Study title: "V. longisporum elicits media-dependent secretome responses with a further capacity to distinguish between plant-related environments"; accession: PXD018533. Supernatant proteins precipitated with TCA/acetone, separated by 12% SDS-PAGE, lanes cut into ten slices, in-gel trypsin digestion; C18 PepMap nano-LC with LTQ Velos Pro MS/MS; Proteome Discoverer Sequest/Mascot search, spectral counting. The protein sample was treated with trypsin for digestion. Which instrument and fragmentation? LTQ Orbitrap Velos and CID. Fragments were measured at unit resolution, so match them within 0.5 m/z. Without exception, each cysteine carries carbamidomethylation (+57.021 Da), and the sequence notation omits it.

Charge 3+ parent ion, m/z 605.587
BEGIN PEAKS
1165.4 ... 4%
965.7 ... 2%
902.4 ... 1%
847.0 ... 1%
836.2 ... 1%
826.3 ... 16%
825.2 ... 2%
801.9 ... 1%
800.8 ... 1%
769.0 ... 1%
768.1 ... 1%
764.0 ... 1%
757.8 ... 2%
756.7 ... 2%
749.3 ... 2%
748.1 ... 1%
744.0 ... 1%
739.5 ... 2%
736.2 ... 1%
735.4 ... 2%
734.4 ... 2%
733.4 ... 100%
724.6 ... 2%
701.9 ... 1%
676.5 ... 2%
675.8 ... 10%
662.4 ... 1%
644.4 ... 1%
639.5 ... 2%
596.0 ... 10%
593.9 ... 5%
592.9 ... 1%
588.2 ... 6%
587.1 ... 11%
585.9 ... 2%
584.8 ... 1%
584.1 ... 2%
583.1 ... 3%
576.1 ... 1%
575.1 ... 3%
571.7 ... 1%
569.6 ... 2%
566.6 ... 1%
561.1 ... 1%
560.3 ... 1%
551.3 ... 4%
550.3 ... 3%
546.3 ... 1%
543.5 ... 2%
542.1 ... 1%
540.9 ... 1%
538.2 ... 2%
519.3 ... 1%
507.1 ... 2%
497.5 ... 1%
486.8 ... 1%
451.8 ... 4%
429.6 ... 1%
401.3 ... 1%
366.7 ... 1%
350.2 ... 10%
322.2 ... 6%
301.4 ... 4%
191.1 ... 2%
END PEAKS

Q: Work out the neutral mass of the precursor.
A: That works out to 1813.739 Da: (m/z − 1.00728) × 3.

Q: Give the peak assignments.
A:
301.4  y_3
451.8  y_8^2+
596.0  y_10^2+
675.8  y_11^2+
733.4  y_12^2+
551.3  y_13^3+
350.2  b_2
757.8  b_11^2+
587.1  y_10-18^2+
322.2  a_2

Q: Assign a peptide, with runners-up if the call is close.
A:
* YWDCCKPSCAWPGK (confidence 99%)

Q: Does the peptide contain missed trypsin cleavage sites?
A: Missed sites: 0.

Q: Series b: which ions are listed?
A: b2 and b11.

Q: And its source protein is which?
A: Cellulase (HYQ45_012984, A0A8I3ALC3), residues 32 to 45; number of other genes with the same peptide: 4.

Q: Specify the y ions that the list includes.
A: y3, y8, y10, y11, y12 and y13.